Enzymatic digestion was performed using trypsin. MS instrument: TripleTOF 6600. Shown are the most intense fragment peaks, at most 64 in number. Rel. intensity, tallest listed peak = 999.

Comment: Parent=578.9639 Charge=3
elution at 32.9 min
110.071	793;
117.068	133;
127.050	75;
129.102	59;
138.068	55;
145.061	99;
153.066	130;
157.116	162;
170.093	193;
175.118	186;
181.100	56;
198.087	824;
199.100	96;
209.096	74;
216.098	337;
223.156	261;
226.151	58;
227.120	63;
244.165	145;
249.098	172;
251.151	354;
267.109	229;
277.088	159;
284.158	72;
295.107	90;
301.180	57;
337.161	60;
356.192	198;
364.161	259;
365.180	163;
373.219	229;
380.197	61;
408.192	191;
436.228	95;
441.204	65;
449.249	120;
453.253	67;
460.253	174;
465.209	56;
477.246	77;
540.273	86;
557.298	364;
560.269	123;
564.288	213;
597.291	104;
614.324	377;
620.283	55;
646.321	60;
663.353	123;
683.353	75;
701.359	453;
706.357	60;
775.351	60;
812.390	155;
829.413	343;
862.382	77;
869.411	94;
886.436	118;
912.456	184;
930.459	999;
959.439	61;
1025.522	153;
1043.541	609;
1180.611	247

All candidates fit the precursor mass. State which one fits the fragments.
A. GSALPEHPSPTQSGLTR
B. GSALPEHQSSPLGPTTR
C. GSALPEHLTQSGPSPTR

C, namely GSALPEHLTQSGPSPTR.

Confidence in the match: 99%
Fragment annotation: y9 at 930.459, b3-H2O at 198.087, imm H at 110.071, y10 at 1043.541, y7 at 701.359, y6 at 614.324, y5 at 557.298, internal HL at 251.151, y8 at 829.413, b3 at 216.098, internal HL-CO at 223.156, internal PEH at 364.161, y11 at 1180.611, internal EH at 267.109, y3 at 373.219, y3-NH3 at 356.192, y1 at 175.118, y9-H2O at 912.456, y4 at 460.253, internal EH-H2O at 249.098, y8-NH3 at 812.390, y10-H2O at 1025.522, a2 at 117.068, y6-NH3 at 597.291, b2 at 145.061, y5-NH3 at 540.273, internal LPEH at 477.246, y7-H2O at 683.353, b2-H2O at 127.050, y12-H2O 2+ at 646.321